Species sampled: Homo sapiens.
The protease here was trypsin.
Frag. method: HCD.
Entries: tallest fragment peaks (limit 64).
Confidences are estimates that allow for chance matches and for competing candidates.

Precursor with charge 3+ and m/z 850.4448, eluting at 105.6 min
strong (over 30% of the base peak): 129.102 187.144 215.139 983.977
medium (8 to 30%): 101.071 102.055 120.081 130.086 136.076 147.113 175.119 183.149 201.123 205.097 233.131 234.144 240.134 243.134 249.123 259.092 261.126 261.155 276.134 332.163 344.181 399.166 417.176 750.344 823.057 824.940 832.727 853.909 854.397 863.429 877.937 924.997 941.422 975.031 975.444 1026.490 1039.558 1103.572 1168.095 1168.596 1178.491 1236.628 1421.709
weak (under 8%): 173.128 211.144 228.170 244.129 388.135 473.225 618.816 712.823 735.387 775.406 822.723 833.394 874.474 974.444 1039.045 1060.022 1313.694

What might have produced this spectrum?
TLEEEVTVVKGQPLYLSC[Carbamidomethyl]ELNK
Assignment confidence: near certain
Next best: none

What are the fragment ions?
147.113 [y1], 261.155 [y2], 332.163 [y5++], 750.344 [y6], 863.429 [y7], 1026.490 [y8], 1236.628 [y10], 618.816 [y10++], 1421.709 [y12], 775.406 [y13++], 824.940 [y14++], 874.474 [y15++], 924.997 [y16++], 1039.045 [y18++], 1103.572 [y19++], 1168.095 [y20++], 215.139 [b2], 344.181 [b3], 473.225 [b4], 1313.694 [b12], 129.102 [y1-H2O], 130.086 [y1-NH3], 244.129 [y2-NH3], 187.144 [a2], 173.128 [int(VT-CO)], 183.149 [int(PL-CO)], 201.123 [int(VT)], 211.144 [int(PL)], 228.170 [int(VK)], 243.134 [int(LE)], 259.092 [int(EE)], 388.135 [int(EEE)], 101.071 [imm(Q)], 102.055 [imm(E)], 136.076 [imm(Y)], 1168.596 [y20++ M+1]

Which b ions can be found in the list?
b2, b3, b4 and b12.

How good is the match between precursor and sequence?
The calculated m/z comes out at 850.4438, for an error of +1.2 ppm.